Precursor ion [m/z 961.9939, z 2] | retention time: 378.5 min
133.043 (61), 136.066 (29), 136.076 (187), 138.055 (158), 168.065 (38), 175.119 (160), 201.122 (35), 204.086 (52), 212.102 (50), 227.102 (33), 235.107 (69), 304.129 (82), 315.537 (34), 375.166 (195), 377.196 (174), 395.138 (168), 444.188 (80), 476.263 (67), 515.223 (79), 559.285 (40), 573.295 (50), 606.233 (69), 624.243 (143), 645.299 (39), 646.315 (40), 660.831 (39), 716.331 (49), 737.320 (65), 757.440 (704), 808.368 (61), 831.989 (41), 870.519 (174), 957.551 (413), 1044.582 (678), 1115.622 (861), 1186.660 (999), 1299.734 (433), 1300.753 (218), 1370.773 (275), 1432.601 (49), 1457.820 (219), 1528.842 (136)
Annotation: 175.119 is y1; 377.196 is y3; 476.263 is y4; 757.440 is y7; 870.519 is y8; 957.551 is y9; 1044.582 is y10; 1115.622 is y11; 1186.660 is y12; 1299.734 is y13; 1370.773 is y14; 1457.820 is y15; 1528.842 is y16; 235.107 is b2; 395.138 is b3; 624.243 is b6; 737.320 is b7; 808.368 is b8; 606.233 is b6-H2O; 201.122 is internal SL; 133.043 is imm. C(cam); 136.076 is imm. Y
What it could be:
* YAC[+57.0215]ASALAASSLPALVMAR | almost certain, 99%
PTMs: carbamidomethylation on C3; Formula: C83H139N23O25S2; Calculated monoisotopic mass: 1921.9754 Da; Precursor mass error: -1.1 ppm; Intensity explained: 82%; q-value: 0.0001; Protein: Large ribosomal subunit protein uL4 C-terminal domain-containing protein (TRIADDRAFT_63312, B3RZ62); Protein positions: 99-117; Neutral mass: 1921.973 Da; Order taken from the database: Y1-A2, P13-L15, M17-A18

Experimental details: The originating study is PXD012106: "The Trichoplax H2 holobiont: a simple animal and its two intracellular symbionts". organism=Trichoplax sp. H2. Sample conditions: material: whole animals. The proteins underwent trypsin digestion. Recorded with HCD fragmentation (instrument: Q Exactive).